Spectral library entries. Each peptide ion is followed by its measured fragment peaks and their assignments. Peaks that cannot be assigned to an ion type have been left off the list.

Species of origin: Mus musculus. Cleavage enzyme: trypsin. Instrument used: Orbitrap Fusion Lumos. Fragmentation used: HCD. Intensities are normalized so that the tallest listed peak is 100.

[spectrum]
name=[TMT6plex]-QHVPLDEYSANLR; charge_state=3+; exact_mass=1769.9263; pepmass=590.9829
#mz	rel_int	Ion
495.288	100	b2
967.447	55	y8
594.356	36	b3
358.229	35	b1
1177.583	33	y10
852.420	31	y7
1080.531	28	y9
723.378	25	y6
467.293	22	a2
183.149	19	PL-CO internal
560.315	19	y5
326.171	16	PLD internal
566.361	13	a3
248.147	12	b2++
175.119	7	y1
330.234	7	a1
834.410	6	y7-H2O
297.682	6	b3++
473.283	5	y4
230.170	5	intact tag
136.076	5	Imm-Y
211.144	5	PL internal
455.214	5	PLDE internal
949.437	4	y8-H2O
385.219	3	y3-NH3
245.077	3	DE internal
460.264	3	b6++
1062.519	3	y9-H2O
402.246	3	y3
346.208	3	b4++
950.425	2	y8-NH3
1159.573	2	y10-H2O
271.176	2	y2-NH3
How sure: very strong

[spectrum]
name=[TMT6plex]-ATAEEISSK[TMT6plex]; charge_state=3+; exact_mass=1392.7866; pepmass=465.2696
#mz	rel_int	Ion
602.335	100	b4
550.340	94	y3
731.377	92	b5
463.308	49	y2
473.292	49	b3
703.383	37	a5
376.276	33	y1
574.340	25	a4
402.255	24	b2
230.170	22	intact tag
445.298	13	a3
301.208	13	b1
663.424	9	y4
273.213	6	a1
532.329	5	y3-H2O
241.082	5	EE-H2O internal
374.260	4	a2
455.282	4	b3-H2O
384.245	3	b2-H2O
713.367	3	b5-H2O
844.462	2	b6
259.092	2	EE internal
201.123	2	IS internal
645.415	1	y4-H2O
792.466	1	y5
How sure: very strong